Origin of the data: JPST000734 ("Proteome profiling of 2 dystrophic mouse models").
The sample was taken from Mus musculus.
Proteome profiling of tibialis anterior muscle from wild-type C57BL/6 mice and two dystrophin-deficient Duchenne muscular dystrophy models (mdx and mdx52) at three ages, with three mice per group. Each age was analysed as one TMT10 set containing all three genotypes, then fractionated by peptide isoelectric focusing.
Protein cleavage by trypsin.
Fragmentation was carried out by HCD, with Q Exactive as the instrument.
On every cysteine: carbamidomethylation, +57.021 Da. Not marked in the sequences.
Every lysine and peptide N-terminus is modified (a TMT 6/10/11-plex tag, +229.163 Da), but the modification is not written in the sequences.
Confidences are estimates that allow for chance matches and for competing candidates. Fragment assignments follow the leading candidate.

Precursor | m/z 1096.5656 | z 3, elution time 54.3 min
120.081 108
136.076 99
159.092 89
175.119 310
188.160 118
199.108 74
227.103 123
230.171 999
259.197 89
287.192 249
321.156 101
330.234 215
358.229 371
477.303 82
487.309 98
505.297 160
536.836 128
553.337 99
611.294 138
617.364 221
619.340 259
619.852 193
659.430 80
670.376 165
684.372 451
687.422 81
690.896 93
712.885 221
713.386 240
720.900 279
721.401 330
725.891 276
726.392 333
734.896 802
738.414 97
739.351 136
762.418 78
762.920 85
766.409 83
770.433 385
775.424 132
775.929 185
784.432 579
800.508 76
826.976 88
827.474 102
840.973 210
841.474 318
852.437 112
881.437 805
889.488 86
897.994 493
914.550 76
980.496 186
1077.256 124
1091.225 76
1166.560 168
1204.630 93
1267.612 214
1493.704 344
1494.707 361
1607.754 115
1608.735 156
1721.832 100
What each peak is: 175.119 is y1 +R, 611.294 is y4 +SWY, 739.351 is y5 +Q, 852.437 is y6 +I, 980.496 is y7 +Q, 1166.560 is y9 +GE, 1267.612 is y10 +T, 1493.704 is y12 +PE, 1607.754 is y13 +N, 287.192 is b1 +G, 358.229 is b2 +A, 505.297 is b3 +F, 619.340 is b4 +N, 766.409 is b5 +F, 881.437 is b6 +D, 619.852 is b7(2+) +K, 684.372 is b8(2+) +E, 734.896 is b9(2+) +T, 784.432 is b10(2+) +V, 840.973 is b11(2+) +I, 897.994 is b12(2+) +N, 321.156 is y2-NH3, 725.891 is b9-H2O(2+), 775.424 is b10-H2O(2+), 889.488 is b12-NH3(2+), 259.197 is a1, 330.234 is a2, 477.303 is a3, 738.414 is a5, 199.108 is int(PE-CO), 227.103 is int(PE), 487.309 is int(KE), 687.422 is int(KETV), 120.081 is imm F, 136.076 is imm Y, 159.092 is imm W, 230.171 is tag ion, 726.392 is b9-H2O(2+) isotope, 775.929 is b10-H2O(2+) isotope, 841.474 is b11(2+) isotope, 1494.707 is y12 isotope
Possible peptides:
1) GAFNFDKETVINPETGEQIQSWYR 0.99
PTMs: only the fixed ones | Precursor error: +2.6 ppm | Explained intensity: 75% | Backbone bonds with an ion: 19 of 23 | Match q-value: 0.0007 | Taxon: Mus musculus | Observed mass: 3286.675 Da | Stretches of unproven order: P13-E14, G16-E17, S21-Y23